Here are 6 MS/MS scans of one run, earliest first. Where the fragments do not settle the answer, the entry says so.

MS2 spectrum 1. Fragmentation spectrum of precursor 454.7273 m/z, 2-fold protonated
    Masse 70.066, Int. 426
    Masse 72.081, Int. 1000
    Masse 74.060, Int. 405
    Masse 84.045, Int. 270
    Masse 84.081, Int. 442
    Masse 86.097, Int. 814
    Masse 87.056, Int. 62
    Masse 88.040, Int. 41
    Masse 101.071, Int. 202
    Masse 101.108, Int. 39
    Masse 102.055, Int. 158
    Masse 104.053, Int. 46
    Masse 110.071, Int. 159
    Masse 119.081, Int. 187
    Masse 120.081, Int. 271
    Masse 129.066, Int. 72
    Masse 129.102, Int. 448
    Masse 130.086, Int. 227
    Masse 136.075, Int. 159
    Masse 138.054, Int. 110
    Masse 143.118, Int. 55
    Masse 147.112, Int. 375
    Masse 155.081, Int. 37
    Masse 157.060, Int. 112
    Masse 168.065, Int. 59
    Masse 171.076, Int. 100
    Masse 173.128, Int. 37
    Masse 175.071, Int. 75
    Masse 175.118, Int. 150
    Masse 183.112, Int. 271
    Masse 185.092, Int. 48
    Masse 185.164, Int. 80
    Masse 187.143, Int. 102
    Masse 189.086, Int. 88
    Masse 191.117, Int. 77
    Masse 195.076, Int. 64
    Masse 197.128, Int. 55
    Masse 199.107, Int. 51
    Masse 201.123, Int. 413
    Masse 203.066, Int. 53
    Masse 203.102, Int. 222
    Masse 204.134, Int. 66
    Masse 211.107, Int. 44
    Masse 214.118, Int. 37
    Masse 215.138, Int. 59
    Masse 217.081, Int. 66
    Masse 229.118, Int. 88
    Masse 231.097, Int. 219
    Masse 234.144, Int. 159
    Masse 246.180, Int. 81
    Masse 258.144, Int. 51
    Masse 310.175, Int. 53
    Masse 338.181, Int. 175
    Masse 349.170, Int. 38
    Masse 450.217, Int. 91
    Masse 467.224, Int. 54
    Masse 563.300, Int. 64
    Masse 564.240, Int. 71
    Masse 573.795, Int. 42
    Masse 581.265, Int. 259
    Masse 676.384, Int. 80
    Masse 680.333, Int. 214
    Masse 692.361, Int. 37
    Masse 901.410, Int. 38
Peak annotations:
- imm(V), 72.081
- a2, 201.123
- imm(E-H2O), 84.045
- y4, 581.265
- y5, 680.333
- y2, 338.181
- imm(Y), 136.075
- a1, 102.055
- y1, 175.118
- b2, 229.118
- y4-NH3, 564.240
- imm(N), 87.056
- y3, 467.224
- b3-H2O, 310.175
- b2-H2O, 211.107
Putative IDs: {"EVVNEYR": "confident"}
PTMs: none

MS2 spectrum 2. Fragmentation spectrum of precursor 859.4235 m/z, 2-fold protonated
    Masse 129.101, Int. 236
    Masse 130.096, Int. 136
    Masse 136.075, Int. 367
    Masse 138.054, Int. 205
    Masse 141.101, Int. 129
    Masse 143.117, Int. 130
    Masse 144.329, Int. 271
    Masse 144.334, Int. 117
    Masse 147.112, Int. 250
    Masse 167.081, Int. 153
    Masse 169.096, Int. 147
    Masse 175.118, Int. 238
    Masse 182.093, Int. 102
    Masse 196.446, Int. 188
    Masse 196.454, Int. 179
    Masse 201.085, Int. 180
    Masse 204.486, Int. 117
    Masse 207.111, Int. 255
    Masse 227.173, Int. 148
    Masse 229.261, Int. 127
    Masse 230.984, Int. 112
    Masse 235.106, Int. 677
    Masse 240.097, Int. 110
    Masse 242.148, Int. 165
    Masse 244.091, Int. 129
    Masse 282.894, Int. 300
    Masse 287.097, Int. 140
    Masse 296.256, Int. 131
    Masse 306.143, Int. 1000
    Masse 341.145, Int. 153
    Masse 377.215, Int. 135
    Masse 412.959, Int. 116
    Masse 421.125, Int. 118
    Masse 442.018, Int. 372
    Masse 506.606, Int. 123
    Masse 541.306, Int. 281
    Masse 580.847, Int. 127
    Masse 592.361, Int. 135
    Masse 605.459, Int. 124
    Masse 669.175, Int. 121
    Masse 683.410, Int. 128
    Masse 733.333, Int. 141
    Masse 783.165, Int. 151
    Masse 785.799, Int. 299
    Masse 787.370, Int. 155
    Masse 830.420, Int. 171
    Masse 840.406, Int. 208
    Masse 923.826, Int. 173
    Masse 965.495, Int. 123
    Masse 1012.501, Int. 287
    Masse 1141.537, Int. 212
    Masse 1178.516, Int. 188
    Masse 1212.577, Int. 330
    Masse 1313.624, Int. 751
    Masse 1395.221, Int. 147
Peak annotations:
- b3, 306.143
- y12, 1313.624
- b2, 235.106
- imm(Y), 136.075
- y11, 1212.577
- y9, 1012.501
- y5, 541.306
- a2, 207.111
- y1, 147.112
- y1-H2O, 129.101
- y10, 1141.537
- int. AAV, 242.148
Putative IDs: {"YAAVTAENDEIGSHIK": "confident"}
PTMs: none

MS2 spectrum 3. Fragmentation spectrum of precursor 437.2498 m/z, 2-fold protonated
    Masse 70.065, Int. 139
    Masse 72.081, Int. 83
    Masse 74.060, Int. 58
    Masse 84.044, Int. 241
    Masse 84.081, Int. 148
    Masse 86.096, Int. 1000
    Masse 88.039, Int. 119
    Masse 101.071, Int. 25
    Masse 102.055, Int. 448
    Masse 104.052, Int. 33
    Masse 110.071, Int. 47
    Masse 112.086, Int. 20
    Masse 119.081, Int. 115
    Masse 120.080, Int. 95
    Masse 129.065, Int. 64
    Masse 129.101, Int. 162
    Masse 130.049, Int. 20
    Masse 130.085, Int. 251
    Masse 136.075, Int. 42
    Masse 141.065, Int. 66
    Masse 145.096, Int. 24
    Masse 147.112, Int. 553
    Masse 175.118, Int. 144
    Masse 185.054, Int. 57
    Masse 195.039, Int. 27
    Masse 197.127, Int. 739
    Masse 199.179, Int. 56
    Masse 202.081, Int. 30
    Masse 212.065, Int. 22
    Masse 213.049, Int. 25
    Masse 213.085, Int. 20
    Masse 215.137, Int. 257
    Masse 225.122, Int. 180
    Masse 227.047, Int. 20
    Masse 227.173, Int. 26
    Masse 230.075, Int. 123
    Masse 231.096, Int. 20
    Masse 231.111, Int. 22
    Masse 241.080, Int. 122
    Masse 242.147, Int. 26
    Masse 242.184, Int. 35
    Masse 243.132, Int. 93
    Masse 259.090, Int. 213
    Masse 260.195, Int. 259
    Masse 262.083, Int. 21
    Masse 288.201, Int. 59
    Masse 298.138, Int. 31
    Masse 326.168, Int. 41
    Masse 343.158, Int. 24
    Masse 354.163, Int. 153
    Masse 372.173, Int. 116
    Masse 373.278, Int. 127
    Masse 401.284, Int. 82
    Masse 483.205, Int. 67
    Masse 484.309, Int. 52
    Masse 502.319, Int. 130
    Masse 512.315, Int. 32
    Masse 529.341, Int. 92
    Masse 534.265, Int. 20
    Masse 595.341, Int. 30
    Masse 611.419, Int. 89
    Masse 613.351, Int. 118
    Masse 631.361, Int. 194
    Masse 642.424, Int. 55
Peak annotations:
- imm(L/I), 86.096
- y1, 147.112
- a1, 102.055
- y2, 260.195
- a2, 215.137
- y1-NH3, 130.085
- imm(E-H2O), 84.044
- int. EE, 259.090
- y5, 631.361
- b2-H2O, 225.122
- y1-H2O, 129.101
- b3-H2O, 354.163
- imm(K-NH3), 84.081
- y4, 502.319
- y3, 373.278
- int. EE-H2O, 241.080
- y5-H2O, 613.351
- b3, 372.173
- b2, 243.132
- b4-H2O, 483.205
- int. LI-CO, 199.179
- y4-H2O, 484.309
- y2-H2O, 242.184
- int. LI, 227.173
- int. EE-CO, 231.096
Putative IDs: {"ELEELIK": "possible", "EIEELLK": "possible"}
The I/L forms fit the peaks equally well.

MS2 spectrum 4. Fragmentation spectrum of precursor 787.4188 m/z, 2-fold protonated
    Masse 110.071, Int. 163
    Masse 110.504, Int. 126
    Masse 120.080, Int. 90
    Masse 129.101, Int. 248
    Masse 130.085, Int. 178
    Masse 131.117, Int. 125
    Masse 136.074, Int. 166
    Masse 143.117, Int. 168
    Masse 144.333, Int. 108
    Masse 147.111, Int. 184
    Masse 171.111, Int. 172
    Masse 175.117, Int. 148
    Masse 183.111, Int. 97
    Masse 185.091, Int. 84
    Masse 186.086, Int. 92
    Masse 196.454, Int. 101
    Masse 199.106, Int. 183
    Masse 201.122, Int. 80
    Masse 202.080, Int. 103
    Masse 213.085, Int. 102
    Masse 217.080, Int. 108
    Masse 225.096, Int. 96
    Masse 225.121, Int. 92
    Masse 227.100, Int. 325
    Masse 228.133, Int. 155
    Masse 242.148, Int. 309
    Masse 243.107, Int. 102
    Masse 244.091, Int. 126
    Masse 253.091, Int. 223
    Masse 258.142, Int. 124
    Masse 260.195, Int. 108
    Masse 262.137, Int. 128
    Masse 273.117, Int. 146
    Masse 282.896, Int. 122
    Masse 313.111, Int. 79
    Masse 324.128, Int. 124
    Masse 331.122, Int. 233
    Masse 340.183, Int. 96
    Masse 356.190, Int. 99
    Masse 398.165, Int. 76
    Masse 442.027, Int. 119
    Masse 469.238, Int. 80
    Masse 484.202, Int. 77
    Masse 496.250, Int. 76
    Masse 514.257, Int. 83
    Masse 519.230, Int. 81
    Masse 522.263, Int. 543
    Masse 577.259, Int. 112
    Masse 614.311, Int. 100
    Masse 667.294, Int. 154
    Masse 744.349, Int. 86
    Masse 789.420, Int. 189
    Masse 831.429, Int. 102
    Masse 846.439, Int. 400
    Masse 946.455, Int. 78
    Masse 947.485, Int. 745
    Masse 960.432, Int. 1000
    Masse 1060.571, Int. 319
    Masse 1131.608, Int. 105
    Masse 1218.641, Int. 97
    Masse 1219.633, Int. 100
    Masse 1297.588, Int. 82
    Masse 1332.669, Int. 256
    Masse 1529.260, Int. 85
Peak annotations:
- y9, 947.485
- y4, 522.263
- y8, 846.439
- y10, 1060.571
- b2, 242.148
- y13, 1332.669
- y7, 789.420
- imm(Y), 136.074
- y1, 175.117
- int. NSA, 273.117
- y11, 1131.608
- b3, 356.190
- y12, 1218.641
- b2-NH3, 225.121
- b5, 514.257
- b5-H2O, 496.250
Putative IDs: {"LQNSAITGPAVPYSR": "confident"}
PTMs: none

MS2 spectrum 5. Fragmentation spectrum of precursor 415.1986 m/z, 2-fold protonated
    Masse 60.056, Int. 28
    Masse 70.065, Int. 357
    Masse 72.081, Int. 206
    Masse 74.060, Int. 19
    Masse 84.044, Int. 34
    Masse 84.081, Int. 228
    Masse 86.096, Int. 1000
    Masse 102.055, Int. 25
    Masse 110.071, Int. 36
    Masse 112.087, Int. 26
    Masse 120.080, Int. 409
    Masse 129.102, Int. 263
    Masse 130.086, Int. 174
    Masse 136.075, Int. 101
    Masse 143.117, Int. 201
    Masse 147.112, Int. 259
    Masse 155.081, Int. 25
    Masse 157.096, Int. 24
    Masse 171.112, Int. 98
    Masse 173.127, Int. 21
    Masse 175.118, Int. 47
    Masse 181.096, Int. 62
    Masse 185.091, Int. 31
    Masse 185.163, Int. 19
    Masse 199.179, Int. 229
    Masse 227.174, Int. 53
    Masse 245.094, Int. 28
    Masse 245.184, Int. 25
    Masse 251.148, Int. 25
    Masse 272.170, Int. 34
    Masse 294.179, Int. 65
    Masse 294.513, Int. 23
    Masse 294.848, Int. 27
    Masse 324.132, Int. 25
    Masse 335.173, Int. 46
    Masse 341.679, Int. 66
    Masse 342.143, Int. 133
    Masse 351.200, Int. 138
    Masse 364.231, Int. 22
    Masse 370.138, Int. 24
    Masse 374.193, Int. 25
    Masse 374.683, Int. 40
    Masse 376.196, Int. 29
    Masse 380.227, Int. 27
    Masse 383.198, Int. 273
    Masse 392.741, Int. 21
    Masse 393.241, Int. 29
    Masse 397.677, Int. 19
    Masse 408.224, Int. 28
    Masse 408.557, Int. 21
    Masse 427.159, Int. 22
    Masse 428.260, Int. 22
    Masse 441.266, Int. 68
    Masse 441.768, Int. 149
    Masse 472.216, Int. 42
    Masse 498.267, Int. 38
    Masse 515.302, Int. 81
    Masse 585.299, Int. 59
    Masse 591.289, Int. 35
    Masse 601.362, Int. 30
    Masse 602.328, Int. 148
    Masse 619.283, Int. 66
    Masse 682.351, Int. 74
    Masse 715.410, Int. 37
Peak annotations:
- imm(F), 120.080
- imm(P), 70.065
- parent-CH4SO^2, 383.198
- y1-H2O, 129.102
- y1, 147.112
- imm(K-NH3), 84.081
- y1-NH3, 130.086
- y3, 351.200
- y6, 682.351
- b6-CH4SO, 619.283
- y6^2, 341.679
- y2, 294.179
- b2-CH4SO, 181.096
- y5, 585.299
- b5-CH4SO, 472.216
- y4, 498.267
- b2, 245.094
Putative IDs: {"M(ox)PSFGFK": "confident"}
PTMs: oxidation on M1

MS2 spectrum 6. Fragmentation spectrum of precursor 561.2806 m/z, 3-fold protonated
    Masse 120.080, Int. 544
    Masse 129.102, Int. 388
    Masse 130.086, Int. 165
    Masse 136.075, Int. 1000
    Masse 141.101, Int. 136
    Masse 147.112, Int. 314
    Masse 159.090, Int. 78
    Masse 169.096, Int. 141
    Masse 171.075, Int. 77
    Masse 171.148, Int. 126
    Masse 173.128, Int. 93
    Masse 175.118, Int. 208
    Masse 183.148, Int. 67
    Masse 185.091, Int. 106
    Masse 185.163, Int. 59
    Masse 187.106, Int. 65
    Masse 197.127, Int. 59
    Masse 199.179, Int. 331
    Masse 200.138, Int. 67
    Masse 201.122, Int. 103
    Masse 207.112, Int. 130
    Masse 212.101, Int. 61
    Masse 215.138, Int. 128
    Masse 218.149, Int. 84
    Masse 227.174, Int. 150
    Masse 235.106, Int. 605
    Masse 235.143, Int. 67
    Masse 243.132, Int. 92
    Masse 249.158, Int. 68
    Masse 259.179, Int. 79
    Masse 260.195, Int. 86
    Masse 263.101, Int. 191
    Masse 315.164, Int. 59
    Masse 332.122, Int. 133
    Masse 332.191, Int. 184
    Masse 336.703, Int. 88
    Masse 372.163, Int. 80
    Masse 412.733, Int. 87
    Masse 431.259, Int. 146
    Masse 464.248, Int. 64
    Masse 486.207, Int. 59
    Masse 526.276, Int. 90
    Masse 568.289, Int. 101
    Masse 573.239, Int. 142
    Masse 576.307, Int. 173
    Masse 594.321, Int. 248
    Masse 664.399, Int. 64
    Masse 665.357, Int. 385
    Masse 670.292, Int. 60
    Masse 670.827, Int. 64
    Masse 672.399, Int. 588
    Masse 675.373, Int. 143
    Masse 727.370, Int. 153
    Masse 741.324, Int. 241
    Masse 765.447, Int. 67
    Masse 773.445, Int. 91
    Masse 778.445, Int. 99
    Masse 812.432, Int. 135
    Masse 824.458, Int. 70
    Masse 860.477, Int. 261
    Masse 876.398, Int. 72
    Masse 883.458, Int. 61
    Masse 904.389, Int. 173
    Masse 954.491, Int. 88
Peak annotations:
- imm(Y), 136.075
- b2, 235.106
- y1-H2O, 129.102
- y6, 665.357
- y1, 147.112
- y5, 594.321
- b7, 741.324
- y3, 332.191
- b8, 904.389
- y1-NH3, 130.086
- y4, 431.259
- b5, 573.239
- int. PA, 169.096
- int. PA-CO, 141.101
- a2, 207.112
- int. SP, 185.091
- y2-NH3, 201.122
- y7, 778.445
- y2, 218.149
- b3, 372.163
- a8, 876.398
- y2-H2O, 200.138
- b6, 670.292
- y3-NH3, 315.164
- b4, 486.207
Putative IDs: {"AYHNSPAYLAYVNAK": "confident"}
PTMs: none

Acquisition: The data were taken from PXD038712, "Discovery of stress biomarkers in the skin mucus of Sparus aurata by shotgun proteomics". Derived from Sparus aurata. The sample: material: skin mucus; treatment: repeated net-handling. Protease for the digest: trypsin. These spectra were measured on Q Exactive.